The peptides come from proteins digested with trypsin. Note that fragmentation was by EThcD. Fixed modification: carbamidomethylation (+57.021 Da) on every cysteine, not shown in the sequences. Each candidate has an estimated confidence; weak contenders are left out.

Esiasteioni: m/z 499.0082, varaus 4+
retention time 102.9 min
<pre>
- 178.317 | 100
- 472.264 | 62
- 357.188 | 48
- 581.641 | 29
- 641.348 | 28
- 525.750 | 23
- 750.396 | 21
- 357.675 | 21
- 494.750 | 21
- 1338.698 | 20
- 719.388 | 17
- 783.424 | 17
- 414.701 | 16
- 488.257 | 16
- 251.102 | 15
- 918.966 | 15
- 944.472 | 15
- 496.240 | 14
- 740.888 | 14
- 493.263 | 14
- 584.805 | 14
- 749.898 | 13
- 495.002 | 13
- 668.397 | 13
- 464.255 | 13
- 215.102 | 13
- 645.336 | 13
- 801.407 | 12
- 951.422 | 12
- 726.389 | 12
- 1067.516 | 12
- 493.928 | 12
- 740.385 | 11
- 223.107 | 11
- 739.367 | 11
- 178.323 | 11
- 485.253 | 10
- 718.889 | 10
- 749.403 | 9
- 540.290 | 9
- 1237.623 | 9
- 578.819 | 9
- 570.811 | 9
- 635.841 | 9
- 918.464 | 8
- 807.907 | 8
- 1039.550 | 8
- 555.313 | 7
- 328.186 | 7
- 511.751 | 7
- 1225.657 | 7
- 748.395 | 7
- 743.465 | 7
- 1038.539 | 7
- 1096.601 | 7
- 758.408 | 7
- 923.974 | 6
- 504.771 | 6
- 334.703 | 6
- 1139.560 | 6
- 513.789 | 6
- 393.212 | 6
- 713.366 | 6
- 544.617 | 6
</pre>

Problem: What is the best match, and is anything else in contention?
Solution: SYLDMLNNVAVLGHGHPR
Certainty: 0.99

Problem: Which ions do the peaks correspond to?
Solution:
  472.264 y9(2+)
  578.819 y11(2+)
  635.841 y12(2+)
  581.641 y16(3+)
  393.212 z3
  464.255 z9(2+)
  513.789 z10(2+)
  570.811 z11(2+)
  749.898 z14(2+)
  251.102 b2
  951.422 b8
  496.240 c4
  1067.516 c9
  1237.623 c11
  801.407 c15(2+)
  918.464 c17(2+)
  758.408 z7+H
  223.107 a2
  494.750 parent-NH3(4+)
  495.002 parent-NH3(4+)+i
  750.396 z14(2+)+i
  918.966 c17(2+)+i

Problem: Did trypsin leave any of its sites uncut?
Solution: No.

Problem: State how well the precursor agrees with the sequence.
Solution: Computed m/z 499.0073, giving +1.9 ppm error.

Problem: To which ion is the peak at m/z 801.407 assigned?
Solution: For m/z 801.407, the assignment is c15(2+): the first 15 residues (SYLDMLNNVAVLGHG), charge 2+.